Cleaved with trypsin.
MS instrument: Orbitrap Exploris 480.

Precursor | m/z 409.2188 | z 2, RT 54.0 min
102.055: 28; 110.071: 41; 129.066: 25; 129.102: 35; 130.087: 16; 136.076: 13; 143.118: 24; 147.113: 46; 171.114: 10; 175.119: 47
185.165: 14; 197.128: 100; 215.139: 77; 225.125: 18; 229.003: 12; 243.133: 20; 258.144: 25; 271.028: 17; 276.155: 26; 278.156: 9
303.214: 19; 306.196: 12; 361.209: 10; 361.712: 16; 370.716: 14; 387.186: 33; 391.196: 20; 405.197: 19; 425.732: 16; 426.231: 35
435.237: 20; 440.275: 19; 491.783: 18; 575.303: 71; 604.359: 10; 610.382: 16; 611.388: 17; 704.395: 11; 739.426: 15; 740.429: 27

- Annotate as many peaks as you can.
  a1 = 102.06, y1-18 = 129.10, y1-17 = 130.09, y1 = 147.11, a2 = 215.14, b2-18 = 225.13, b2 = 243.13, y2-18 = 258.14, y2 = 276.16, y3-18 = 387.19, y3 = 405.20, y5 = 575.30

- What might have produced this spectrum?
  ELGLEEK
ID confidence: strong, 90%
Other candidates: none

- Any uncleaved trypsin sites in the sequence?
  None present.

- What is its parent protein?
  Small ribosomal subunit protein mS35 (RSM24, Q03976), residues 208 to 214.

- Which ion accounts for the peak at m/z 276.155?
  Ion: y2. m/z: 276.155. Corresponds to the last 2 residues (EK), charge 1+.